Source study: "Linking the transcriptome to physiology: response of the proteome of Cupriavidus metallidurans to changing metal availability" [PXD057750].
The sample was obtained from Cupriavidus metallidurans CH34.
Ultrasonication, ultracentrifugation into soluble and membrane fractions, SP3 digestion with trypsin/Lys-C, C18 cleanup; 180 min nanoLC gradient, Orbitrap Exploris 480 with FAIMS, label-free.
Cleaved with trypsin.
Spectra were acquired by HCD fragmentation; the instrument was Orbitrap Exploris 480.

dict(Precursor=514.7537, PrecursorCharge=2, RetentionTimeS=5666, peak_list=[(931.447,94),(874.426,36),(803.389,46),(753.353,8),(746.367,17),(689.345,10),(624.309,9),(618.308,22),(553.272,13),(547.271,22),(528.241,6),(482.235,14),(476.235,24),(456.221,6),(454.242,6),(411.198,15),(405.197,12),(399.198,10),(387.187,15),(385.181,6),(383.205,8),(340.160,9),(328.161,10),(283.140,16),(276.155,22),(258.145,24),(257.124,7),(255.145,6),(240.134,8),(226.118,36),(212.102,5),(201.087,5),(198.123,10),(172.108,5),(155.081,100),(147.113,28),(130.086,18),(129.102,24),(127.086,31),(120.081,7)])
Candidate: PGAGGAAAAEEK, probability 99%
Mods: none
Molecular formula: C42H69N13O17
Calculated monoisotopic mass: 1027.4934 Da
Error: -0.6 ppm
Explained intensity: 92%
Bonds covered: 11 of 11
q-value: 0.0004
Organism: Cupriavidus metallidurans
Cleavage: one end was not made by the enzyme
Peak assignments:
  127.086 a2
  129.102 y1-H2O
  130.086 y1-NH3
  147.113 y1
  155.081 b2
  198.123 a3
  201.087 int AE
  226.118 b3
  255.145 a4
  257.124 int AGGA
  258.145 y2-H2O
  276.155 y2
  283.140 b4
  340.160 b5
  383.205 a6
  387.187 y3-H2O
  405.197 y3
  411.198 b6
  454.242 a7
  476.235 y4
  482.235 b7
  547.271 y5
  553.272 b8
  618.308 y6
  624.309 b9
  689.345 y7
  746.367 y8
  753.353 b10
  803.389 y9
  874.426 y10
  931.447 y11